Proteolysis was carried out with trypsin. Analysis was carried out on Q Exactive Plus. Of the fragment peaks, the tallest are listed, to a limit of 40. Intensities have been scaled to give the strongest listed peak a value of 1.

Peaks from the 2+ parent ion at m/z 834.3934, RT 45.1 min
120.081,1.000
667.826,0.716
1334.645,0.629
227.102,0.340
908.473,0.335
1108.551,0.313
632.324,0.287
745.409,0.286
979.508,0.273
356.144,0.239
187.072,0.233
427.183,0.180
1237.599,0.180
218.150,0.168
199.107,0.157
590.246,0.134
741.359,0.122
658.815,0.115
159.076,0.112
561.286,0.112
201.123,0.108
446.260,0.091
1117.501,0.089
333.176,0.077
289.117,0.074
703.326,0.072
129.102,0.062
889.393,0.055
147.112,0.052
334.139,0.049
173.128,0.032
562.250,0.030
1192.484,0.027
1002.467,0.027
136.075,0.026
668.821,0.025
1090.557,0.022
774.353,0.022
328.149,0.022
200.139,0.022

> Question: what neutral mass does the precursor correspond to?
The expression (m/z − 1.00728) × 2 evaluates to 1666.772 Da.

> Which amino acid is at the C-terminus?
Lysine (K)

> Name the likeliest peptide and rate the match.
DAFPEEAYIADLDAK
Probability correct: 0.99
Other contenders: -

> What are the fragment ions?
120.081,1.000 [immonium F]
667.826,0.716 [y12++]
1334.645,0.629 [y12+]
227.102,0.340 [internal PE]
908.473,0.335 [y8+]
1108.551,0.313 [y10+]
632.324,0.287 [y6+]
745.409,0.286 [y7+]
979.508,0.273 [y9+]
356.144,0.239 [internal PEE]
187.072,0.233 [b2+]
427.183,0.180 [internal PEEA]
1237.599,0.180 [y11+]
218.150,0.168 [y2+]
199.107,0.157 [internal PE-CO]
590.246,0.134 [internal PEEAY]
741.359,0.122 [y13++]
658.815,0.115 [y12-H2O++]
159.076,0.112 [a2+]
561.286,0.112 [y5+]
201.123,0.108 [y2-NH3+]
446.260,0.091 [y4+]
1117.501,0.089 [n/a]
333.176,0.077 [y3+]
289.117,0.074 [n/a]
703.326,0.072 [internal PEEAYI]
129.102,0.062 [y1-H2O+]
889.393,0.055 [n/a]
147.112,0.052 [y1+]
334.139,0.049 [b3+]
173.128,0.032 [n/a]
562.250,0.030 [n/a]
1192.484,0.027 [n/a]
1002.467,0.027 [n/a]
136.075,0.026 [immonium Y]
668.821,0.025 [n/a]
1090.557,0.022 [n/a]
774.353,0.022 [n/a]
328.149,0.022 [n/a]
200.139,0.022 [y2-H2O+]